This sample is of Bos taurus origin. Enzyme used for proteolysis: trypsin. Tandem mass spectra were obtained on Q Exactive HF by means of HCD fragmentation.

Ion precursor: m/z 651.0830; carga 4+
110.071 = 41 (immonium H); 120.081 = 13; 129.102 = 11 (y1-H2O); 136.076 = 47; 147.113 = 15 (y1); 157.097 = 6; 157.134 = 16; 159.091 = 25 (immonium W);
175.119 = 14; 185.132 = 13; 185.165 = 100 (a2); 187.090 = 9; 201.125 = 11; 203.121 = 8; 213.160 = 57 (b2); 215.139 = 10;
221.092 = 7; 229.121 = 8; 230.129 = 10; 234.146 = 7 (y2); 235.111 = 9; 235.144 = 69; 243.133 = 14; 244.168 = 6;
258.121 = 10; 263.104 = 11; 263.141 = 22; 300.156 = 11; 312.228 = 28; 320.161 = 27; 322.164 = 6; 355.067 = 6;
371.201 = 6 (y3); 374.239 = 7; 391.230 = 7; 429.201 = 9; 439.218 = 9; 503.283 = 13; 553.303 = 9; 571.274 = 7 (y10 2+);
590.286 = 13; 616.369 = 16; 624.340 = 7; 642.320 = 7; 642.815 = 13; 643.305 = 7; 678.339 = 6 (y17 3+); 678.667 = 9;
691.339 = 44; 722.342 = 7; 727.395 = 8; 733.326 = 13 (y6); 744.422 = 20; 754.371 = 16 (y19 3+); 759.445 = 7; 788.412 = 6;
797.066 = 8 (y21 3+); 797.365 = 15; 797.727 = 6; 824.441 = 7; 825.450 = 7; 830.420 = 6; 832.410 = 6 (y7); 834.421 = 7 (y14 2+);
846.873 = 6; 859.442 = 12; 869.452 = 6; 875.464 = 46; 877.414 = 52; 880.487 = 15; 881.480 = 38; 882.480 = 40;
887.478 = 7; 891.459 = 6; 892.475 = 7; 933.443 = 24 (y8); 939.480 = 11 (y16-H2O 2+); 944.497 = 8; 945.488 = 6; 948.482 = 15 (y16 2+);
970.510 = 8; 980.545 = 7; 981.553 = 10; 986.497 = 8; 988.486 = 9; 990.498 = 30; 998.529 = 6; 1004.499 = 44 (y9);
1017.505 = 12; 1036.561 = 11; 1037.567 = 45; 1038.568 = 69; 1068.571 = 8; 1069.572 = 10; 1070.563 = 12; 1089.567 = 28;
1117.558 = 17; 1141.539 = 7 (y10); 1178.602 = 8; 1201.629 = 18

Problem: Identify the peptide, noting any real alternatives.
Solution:
- IVGAPMHDLLLWNHATVTTC(cam)HSK (99%)

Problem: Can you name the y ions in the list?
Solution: y1, y2, y3, y6, y7, y8, y9, y10, y14, y16, y17, y19 and y21.

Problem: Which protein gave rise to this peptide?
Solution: C-1-tetrahydrofolate synthase, cytoplasmic (MTHFD1, A4FUD0), residues 176 to 198.